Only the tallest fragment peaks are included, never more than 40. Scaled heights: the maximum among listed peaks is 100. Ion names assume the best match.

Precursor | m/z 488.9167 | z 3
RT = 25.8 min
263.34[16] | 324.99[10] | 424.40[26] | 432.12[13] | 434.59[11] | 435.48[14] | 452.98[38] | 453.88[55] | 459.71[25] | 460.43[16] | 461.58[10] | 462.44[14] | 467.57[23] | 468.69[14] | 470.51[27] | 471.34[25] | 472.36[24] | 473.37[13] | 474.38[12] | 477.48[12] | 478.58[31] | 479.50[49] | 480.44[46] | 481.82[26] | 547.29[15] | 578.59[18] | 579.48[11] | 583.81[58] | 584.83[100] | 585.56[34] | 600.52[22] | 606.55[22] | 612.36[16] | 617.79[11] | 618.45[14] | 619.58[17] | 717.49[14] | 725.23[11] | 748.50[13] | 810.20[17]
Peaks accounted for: 432.12 is y4+, 547.29 is y5+ +D, 618.45 is y6+ +A, 717.49 is y7+ +V, 748.50 is b7+, 424.40 is b8++ +V, 459.71 is b9++ +A
Sequence: VGDYVDVVADSAVR
Estimated probability: 90%
PTMs: none
Formula: C63H101N17O23
Theoretical neutral mass: 1463.7256 Da
Share of listed intensity explained: 13%
Bonds covered: 4 of 13
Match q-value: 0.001
Neutral mass: 1463.728 Da

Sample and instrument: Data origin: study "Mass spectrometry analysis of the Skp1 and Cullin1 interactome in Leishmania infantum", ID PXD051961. The sample comes from Leishmania infantum. The sample: material: promastigote cells; genotype: parental Cas9 T7 (untagged control); treatment: anti-myc pull-down, no bait (control); extract: anti-myc immunoprecipitate, on-bead tryptic digest. Cleaved with trypsin. Fragmentation was carried out by CID, with LTQ Orbitrap Velos as the instrument. Fragment m/z values are accurate only to about 0.5.